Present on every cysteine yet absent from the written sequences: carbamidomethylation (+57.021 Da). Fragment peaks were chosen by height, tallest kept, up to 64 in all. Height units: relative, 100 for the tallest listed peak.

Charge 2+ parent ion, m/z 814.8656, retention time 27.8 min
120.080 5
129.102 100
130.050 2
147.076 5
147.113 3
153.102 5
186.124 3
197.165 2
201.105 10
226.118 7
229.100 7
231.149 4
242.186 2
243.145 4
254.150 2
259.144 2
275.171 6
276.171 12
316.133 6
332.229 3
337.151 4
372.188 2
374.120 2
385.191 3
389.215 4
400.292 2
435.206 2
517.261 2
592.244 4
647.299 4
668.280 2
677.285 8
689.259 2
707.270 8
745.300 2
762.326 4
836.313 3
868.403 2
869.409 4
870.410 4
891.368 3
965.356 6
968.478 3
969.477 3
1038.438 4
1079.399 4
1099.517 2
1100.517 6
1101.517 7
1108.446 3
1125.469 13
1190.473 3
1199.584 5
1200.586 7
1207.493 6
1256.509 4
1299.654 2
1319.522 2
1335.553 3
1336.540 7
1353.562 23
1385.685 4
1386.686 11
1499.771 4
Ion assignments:
147.08 y1
275.17 y2
389.22 y3
647.30 y5
762.33 y6
891.37 y7
1038.44 y8
1125.47 y9
1256.51 y10
1353.56 y11
677.29 y11^2
276.17 b2
130.05 y1-NH3
372.19 y3-NH3
745.30 y6-NH3
1108.45 y9-NH3
1335.55 y11-H2O
668.28 y11-H2O^2
259.14 b2-NH3
1336.54 b11-H2O
316.13 int. PMS
374.12 int. EDE
592.24 int. PMSFE
707.27 int. PMSFED
120.08 imm. F
Sequences that fit:
1. FKPMSFEDEENKQ [0.99]
Mods: none
Elemental formula: C71H105N17O25S
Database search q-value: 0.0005
Termini: one end was not made by the enzyme
Order not shown by the fragments: F1-K2

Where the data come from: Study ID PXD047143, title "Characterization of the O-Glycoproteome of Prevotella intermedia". The sample material stems from Prevotella intermedia ATCC 25611 = DSM 20706. The sample: strain: ATCC 25611. Digestion enzyme: trypsin. The instrument was Orbitrap Fusion Lumos.